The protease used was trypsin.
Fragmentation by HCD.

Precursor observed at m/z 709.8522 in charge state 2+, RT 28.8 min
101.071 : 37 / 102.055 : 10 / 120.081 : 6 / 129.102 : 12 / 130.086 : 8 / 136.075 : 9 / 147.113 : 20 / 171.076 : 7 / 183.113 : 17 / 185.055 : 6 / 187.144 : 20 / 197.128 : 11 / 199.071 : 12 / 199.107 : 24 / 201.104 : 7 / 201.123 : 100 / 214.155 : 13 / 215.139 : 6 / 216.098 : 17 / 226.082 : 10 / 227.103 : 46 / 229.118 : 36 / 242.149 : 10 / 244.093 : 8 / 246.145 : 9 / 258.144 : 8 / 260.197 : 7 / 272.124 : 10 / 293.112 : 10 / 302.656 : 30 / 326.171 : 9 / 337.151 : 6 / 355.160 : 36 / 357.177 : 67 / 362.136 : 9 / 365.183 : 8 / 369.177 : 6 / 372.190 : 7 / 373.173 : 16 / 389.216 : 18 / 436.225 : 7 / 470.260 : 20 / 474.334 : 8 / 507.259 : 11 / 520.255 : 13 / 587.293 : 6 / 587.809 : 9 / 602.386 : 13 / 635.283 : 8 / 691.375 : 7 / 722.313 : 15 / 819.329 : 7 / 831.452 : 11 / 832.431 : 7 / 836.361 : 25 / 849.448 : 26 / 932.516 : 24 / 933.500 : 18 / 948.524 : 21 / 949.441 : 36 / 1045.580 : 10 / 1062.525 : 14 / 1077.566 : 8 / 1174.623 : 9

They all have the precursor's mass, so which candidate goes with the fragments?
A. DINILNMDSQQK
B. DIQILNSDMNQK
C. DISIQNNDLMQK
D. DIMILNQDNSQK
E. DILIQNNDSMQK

Candidate B. Match counts for b and y ions: 2 for A, 11 for B, 2 for C, 2 for D and 4 for E.

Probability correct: 99%
Ion assignments:
  147.113 y1
  389.216 y3
  520.255 y4
  635.283 y5
  722.313 y6
  836.361 y7
  949.441 y8
  1062.525 y9
  229.118 b2
  357.177 b3
  470.260 b4
  129.102 y1-H2O
  130.086 y1-NH3
  258.144 y2-NH3
  372.190 y3-NH3
  819.329 y7-NH3
  201.123 a2
  101.071 Q immonium
Likely also present: NEPEVGTAIAASMK (2+), giving b2 244.093, y3 365.183, y4 436.225, y5 507.259, y9 849.448, y10 948.524, y11 1077.566